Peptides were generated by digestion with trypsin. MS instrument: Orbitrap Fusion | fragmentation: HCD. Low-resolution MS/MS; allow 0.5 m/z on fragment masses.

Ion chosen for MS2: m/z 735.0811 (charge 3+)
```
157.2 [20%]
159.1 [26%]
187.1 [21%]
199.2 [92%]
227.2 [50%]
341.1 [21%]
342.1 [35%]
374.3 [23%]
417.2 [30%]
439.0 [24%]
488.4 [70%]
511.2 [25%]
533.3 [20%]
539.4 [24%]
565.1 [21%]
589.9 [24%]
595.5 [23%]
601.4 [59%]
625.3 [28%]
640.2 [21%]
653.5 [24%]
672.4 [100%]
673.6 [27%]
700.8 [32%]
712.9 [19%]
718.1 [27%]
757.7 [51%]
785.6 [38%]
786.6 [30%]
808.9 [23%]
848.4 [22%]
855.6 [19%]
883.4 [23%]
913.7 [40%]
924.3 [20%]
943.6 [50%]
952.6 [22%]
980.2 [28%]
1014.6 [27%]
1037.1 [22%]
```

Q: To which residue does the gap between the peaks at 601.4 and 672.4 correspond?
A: The match is alanine (A): gap 71.0, residue mass 71.0.

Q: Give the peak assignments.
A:
  417.2 y3
  488.4 y4
  601.4 y5
  672.4 y6
  785.6 y7
  943.6 y9
  1014.6 y10
  883.4 y16^2
  227.2 b2
  595.5 b10^2
  157.2 y1-H2O
  980.2 y18-H2O^2
  757.7 b14-H2O^2
  199.2 a2
  673.6 y6 iso1

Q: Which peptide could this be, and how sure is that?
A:
#1 IIDPLKFYQAAGTIALANQR, 99%

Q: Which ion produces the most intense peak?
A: Peak at m/z 672.4, assigned y6: the last 6 residues (ALANQR), charge 1+.

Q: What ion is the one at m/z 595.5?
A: The signal at m/z 595.5 is annotated b10^2: the first 10 residues (IIDPLKFYQA), charge 2+.

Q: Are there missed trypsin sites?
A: No cut occurred after K6, so the count is 1.